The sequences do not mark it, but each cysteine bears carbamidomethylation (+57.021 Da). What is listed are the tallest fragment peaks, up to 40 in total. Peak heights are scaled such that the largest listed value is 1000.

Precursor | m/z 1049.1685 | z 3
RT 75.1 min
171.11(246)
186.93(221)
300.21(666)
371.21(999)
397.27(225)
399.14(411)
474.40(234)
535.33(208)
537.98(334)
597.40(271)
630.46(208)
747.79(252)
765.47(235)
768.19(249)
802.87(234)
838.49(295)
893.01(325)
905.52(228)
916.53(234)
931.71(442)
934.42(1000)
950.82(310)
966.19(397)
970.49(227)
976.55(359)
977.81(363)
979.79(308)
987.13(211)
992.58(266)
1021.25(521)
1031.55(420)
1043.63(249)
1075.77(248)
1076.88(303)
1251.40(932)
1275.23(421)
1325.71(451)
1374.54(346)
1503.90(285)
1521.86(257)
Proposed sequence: GEIVVVTDDDDRENEGDLVVAASLCTPEK
P(correct): 90%
Also possible: -
Mods: only the fixed ones
Precursor error: +2.2 ppm
Intensity explained: 24%
Bond coverage: 8 of 28
Neutral mass: 3144.484 Da
Identified fragments: 300.21 -> b_3+, 399.14 -> b_4+, 474.40 -> y_4+, 597.40 -> b_6+, 905.52 -> y_8+, 916.53 -> y_17++, 976.55 -> y_9+, 1075.77 -> y_10+, 1275.23 -> y_23++, 1374.54 -> y_25++

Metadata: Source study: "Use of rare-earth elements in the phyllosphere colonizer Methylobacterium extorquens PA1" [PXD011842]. The material is from Methylorubrum extorquens PA1. Conditions of this sample: strain: PA1; material: bacterial cells. Enzymatic digestion was performed using trypsin. These are HCD spectra acquired on Orbitrap Fusion. Fragment m/z values are accurate only to about 0.5.